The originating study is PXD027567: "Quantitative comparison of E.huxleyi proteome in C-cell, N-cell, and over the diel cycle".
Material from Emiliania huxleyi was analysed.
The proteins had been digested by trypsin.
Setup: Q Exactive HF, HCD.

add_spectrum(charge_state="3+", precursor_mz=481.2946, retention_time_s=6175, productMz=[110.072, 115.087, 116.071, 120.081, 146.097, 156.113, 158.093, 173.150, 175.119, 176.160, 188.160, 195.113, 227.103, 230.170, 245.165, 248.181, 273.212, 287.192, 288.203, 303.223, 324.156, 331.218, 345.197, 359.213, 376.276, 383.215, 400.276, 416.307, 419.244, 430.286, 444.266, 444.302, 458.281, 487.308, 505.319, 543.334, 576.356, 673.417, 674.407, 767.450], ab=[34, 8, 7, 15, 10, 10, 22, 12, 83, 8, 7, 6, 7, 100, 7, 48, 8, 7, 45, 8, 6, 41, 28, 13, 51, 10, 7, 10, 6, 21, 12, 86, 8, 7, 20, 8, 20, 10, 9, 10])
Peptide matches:
- [+229.1629]-TLPPEVAEK[+229.1629] [99%]
Monoisotopic mass: 1440.8594 Da; Cleavages seen: 6 of 8; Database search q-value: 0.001; Protein match: Ubiquinol-cytochrome C reductase complex 14kD subunit (EHUX00137_LOCUS40745, R1DLK4); Position in protein: 89-97; Residues whose order the peaks leave open: P3-E5
Peak labels:
230.170: cleaved tag
303.223: a(1)
324.156: int. PPE
331.218: b(1)
376.276: y(1)
416.307: a(2)
444.302: b(2)
487.308: y(2)-18
505.319: y(2)
576.356: y(3)
767.450: b(5)